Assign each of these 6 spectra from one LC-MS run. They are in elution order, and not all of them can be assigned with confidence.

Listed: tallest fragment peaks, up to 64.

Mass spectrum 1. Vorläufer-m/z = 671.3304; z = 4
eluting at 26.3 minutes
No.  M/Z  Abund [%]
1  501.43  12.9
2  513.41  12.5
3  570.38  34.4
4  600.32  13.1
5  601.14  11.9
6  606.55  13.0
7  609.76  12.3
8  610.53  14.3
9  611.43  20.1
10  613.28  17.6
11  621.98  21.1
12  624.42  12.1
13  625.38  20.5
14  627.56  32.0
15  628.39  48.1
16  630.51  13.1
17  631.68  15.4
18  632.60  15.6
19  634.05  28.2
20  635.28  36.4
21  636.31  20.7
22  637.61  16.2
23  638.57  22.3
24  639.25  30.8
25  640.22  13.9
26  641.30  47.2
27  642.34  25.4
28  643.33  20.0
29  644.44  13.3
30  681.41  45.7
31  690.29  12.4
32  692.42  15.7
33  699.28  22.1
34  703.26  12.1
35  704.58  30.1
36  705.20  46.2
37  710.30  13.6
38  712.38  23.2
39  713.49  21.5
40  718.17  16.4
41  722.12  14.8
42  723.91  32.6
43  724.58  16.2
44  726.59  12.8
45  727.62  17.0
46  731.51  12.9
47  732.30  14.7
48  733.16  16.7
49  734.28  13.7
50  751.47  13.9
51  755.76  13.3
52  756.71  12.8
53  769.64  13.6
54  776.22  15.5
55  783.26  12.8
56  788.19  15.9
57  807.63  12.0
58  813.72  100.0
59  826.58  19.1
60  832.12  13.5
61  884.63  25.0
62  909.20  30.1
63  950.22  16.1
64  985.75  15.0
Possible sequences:
#1 QRQEEPPPGPQRPDQSAAAAGPGDPK picked at isotope +1 20%
#2 QRQEEPPPGPQR(cit)PDQSAAAAGPGDPK 10%
Annotated peaks for the first candidate:
513.41  y5
570.38  y6
641.30  y7
642.34  y7 isotope
681.41  b19+++
712.38  y8
723.91  b21+++
783.26  y9 or y16++
813.72  b24+++
832.12  y17++
909.20  y19++
950.22  b17++
985.75  b18++

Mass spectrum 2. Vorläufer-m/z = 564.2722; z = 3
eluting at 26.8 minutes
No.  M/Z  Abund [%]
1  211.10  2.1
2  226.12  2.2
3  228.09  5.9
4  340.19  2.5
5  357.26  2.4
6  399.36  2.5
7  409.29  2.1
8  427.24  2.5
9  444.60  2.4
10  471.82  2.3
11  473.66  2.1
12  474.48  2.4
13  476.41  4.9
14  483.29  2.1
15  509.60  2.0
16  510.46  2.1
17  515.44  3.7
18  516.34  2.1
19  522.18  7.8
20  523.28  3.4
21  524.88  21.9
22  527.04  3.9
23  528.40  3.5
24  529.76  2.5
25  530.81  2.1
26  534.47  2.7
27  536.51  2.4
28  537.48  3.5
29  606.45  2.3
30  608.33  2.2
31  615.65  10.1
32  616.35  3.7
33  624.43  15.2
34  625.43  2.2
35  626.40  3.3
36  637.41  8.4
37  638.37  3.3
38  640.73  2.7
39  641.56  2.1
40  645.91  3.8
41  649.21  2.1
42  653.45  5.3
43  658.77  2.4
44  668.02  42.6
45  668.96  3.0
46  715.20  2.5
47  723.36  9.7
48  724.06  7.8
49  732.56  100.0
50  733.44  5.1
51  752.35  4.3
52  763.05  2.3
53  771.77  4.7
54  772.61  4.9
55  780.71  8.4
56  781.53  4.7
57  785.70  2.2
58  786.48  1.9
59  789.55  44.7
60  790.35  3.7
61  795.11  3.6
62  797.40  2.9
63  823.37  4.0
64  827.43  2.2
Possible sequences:
#1 LNESQAPKADNNFN(deam)K 90%
Annotated peaks:
228.09  b2
357.26  b3
409.29  y3
524.88  y9++
615.65  y11-H2O++ or y11-NH3++
624.43  y11++
637.41  y5
638.37  y5 isotope
668.02  y12++
723.36  y13-H2O++ or b7-NH3
732.56  y13++
752.35  y6
780.71  y14-H2O++ or y14-NH3++
789.55  y14++
823.37  y7

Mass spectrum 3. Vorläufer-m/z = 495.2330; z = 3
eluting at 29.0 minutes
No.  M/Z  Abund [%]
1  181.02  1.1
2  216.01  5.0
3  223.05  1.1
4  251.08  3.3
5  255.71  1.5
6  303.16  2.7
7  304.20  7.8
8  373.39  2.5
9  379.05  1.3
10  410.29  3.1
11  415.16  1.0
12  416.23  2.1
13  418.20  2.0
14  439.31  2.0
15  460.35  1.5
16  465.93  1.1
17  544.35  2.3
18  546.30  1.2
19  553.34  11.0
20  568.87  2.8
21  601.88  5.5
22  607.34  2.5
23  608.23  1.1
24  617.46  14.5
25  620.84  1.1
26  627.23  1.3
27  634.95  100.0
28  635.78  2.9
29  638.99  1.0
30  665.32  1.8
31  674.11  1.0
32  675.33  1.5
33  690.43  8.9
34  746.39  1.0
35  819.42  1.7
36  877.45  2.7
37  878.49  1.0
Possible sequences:
#1 SQYEVMAEQN(deam)RK 85%
Annotated peaks:
216.01  b2
303.16  y2
304.20  b5++
544.35  y9-H2O++
553.34  y9++
607.34  b5
608.23  b5 isotope
634.95  y10++
877.45  y7
878.49  y7 isotope

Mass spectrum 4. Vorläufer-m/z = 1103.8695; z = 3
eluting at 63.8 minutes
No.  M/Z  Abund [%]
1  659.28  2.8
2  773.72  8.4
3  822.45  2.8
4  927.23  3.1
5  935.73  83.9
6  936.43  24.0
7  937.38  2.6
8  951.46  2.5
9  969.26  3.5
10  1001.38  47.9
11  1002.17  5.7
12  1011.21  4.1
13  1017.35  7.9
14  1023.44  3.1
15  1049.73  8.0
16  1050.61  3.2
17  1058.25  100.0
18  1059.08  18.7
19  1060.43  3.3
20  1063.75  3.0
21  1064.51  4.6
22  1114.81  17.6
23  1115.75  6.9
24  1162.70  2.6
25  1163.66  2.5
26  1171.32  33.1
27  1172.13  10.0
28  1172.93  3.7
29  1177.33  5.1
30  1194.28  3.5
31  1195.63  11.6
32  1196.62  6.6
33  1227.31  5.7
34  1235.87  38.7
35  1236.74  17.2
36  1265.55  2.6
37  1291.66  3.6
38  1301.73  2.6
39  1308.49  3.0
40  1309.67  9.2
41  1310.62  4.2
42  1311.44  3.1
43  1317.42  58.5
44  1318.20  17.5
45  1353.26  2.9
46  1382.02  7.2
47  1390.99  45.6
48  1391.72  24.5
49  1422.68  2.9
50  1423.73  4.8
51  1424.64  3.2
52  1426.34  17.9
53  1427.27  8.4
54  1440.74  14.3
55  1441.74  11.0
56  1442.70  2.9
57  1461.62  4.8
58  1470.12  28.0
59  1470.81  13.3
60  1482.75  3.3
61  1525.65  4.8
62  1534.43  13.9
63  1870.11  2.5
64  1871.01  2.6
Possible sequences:
#1 DQQSAFYEILNMPNLN(-nh3)EEQRNGFIQSLK 20%
#2 DQQSAFYEILNMPN(-nh3)LNEEQRNGFIQSLK 5%
#3 DQQSAFYEILNMPNLNEEQRN(-nh3)GFIQSLK 5%
Annotated peaks for the first candidate:
659.28  b6-H2O
773.72  y13++
822.45  b7-H2O
935.73  y16++
969.26  b8
1001.38  y17++
1058.25  y18++
1060.43  b18++
1064.51  b9-H2O
1114.81  y19++
1171.32  y20++
1195.63  b10
1196.62  b10 isotope
1235.87  y21++
1291.66  b11-H2O
1301.73  y11-H2O
1309.67  b11
1310.62  b11 isotope
1317.42  y22++
1390.99  y23++
1422.68  b12-H2O
1423.73  b12-NH3
1424.64  b12-NH3 isotope
1426.34  y24++
1440.74  b12
1441.74  b12 isotope
1470.12  y25++
1870.11  y16
1871.01  y16 isotope

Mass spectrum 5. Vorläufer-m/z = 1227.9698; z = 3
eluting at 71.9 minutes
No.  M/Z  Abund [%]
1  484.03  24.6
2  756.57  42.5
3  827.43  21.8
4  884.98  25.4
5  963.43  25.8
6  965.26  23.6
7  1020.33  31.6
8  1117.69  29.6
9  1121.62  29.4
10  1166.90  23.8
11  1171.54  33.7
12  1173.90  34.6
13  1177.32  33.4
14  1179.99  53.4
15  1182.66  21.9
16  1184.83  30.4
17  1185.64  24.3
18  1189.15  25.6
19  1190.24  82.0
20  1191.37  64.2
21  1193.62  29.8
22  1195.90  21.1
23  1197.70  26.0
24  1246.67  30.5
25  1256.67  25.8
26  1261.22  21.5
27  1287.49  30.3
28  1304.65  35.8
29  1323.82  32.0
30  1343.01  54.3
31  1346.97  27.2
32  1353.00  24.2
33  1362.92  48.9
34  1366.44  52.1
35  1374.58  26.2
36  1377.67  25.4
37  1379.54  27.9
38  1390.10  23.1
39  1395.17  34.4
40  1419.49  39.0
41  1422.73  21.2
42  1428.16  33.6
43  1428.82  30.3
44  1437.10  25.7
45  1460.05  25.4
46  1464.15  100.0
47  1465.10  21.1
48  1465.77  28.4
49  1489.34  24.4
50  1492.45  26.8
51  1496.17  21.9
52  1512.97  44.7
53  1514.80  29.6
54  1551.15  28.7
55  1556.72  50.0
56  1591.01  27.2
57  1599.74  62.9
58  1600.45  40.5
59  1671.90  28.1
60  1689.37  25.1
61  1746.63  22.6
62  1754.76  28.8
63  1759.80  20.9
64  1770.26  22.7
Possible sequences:
#1 AQAALQAVN(deam)SVQSGNLALAASAAAVDAGMAMAGQSPVLR 35%
#2 AQAALQAVNSVQ(deam)SGNLALAASAAAVDAGMAMAGQSPVLR 10%
#3 AQAALQAVNSVQSGN(deam)LALAASAAAVDAGMAMAGQSPVLR 5%
Annotated peaks for the first candidate:
756.57  y7
827.43  y8
1121.62  y24++
1182.66  b12
1197.70  b26++
1362.92  b30++
1419.49  b31-H2O++
1422.73  b15-H2O
1428.16  b31++
1464.15  b32++
1492.45  b33++
1514.80  y32++
1556.72  b34++ or y16-NH3
1591.01  b35-H2O++
1599.74  b35++
1754.76  b38++

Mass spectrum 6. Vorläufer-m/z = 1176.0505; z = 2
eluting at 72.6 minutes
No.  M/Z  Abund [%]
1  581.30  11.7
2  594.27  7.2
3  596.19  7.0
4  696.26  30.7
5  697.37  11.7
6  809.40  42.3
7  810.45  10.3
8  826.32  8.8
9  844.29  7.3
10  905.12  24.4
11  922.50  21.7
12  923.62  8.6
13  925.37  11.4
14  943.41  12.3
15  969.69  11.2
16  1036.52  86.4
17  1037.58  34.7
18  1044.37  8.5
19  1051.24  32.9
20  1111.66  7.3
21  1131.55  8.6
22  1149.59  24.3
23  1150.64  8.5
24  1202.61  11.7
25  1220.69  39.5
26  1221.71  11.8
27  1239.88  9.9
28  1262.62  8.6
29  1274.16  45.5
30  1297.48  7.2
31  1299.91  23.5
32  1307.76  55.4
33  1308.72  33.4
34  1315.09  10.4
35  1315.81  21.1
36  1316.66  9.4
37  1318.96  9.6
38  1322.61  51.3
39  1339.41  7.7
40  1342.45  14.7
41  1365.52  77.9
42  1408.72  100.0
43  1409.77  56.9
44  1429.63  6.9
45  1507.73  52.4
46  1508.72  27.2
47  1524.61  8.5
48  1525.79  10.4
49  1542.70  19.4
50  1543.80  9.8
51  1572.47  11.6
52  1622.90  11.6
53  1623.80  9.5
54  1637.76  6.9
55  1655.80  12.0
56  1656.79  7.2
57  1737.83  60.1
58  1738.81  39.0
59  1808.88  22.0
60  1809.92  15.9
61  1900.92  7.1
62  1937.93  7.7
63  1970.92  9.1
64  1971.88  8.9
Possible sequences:
#1 SYYEAN(deam)DVTSAINIIDEAFSK 95%
Annotated peaks:
581.30  y5
596.19  b5-H2O
696.26  y6
697.37  y6 isotope
809.40  y7
810.45  y7 isotope
826.32  b7-H2O
844.29  b7
905.12  y17++
922.50  y8
923.62  y8 isotope
925.37  b8-H2O
943.41  b8
969.69  y18++
1036.52  y9
1037.58  y9 isotope
1044.37  b9
1051.24  y19++
1131.55  y10-H2O or b10
1149.59  y10
1150.64  y10 isotope
1202.61  y11-H2O or b11
1220.69  y11
1221.71  y11 isotope
1297.48  b12-H2O
1307.76  y12
1308.72  y12 isotope
1408.72  y13
1409.77  y13 isotope
1429.63  b13
1507.73  y14
1508.72  y14 isotope
1524.61  b14-H2O
1542.70  b14
1543.80  b14 isotope
1622.90  y15
1623.80  y15 isotope
1637.76  b15-H2O
1655.80  b15
1656.79  b15 isotope
1737.83  y16
1738.81  y16 isotope
1808.88  y17
1809.92  y17 isotope
1937.93  y18
1970.92  b18
1971.88  b18 isotope

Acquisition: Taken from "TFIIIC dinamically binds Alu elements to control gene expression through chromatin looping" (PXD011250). The sample was sourced from Homo sapiens. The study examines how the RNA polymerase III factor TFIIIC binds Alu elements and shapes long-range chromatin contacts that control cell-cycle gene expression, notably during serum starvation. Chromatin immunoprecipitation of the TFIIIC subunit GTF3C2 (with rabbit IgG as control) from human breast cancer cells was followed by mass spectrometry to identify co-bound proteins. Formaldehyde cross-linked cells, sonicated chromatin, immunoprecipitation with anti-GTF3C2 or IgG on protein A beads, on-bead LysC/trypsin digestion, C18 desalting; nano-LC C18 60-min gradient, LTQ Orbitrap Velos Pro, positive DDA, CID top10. enzyme=trypsin. Precursors were fragmented using CID; instrument: LTQ Orbitrap Velos. Fragment masses are of low resolution, good to about 0.5 m/z.